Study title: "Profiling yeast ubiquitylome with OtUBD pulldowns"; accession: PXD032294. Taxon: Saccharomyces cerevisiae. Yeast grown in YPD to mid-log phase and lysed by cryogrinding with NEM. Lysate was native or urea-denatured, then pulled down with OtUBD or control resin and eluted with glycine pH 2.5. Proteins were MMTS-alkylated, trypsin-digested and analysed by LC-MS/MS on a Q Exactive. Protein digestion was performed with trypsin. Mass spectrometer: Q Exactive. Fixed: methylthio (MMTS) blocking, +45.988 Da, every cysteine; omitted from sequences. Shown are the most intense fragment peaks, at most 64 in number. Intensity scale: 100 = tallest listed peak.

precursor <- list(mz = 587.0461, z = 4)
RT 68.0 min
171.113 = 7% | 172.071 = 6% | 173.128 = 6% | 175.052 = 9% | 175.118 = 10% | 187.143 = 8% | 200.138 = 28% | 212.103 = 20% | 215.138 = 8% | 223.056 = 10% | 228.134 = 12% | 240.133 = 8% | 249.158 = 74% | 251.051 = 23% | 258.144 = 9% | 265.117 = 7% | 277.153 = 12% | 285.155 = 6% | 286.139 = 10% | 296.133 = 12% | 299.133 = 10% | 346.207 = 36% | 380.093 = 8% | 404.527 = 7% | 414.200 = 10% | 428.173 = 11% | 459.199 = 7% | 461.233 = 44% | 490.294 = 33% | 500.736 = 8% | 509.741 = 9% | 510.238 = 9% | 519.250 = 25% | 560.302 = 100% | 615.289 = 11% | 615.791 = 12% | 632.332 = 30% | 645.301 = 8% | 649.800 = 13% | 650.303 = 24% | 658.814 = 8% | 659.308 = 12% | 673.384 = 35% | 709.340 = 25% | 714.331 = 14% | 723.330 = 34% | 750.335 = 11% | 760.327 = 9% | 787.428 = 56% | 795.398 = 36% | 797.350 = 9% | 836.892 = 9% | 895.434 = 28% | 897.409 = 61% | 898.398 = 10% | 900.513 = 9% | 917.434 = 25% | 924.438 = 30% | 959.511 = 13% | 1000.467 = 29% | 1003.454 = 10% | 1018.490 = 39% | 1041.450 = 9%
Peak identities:
  346.207 y3
  461.233 y4
  560.302 y5
  673.384 y6
  787.428 y7
  900.513 y8
  296.133 b3
  459.199 b4
  709.340 b6
  917.434 b8
  1018.490 b9
  509.741 b9++
  615.289 b11++
  658.814 b12++
  723.330 b13++
  836.892 b15++
  258.144 y2-NH3
  500.736 b9-H2O++
  649.800 b12-H2O++
  650.303 b12-NH3++
  714.331 b13-H2O++
  200.138 internal IN-CO
  212.103 internal PN
  228.134 internal IN
  249.158 internal YL-CO
  277.153 internal YL
  286.139 internal VDA
  299.133 internal PNS
  428.173 internal PNSE
  615.791 b11++ iso1
Candidate: SAHYLHHATPNSEINIVDAQK
Chance of being right: 0.99
Lower-ranked matches: none close
Mods: none; Explained intensity: 59%; Cleavages seen: 13 of 20; Precursor neutral mass: 2344.155 Da; Residues the ladder does not order: S1-H3, L5-H6, H7-A8, P10-N11, A19-K21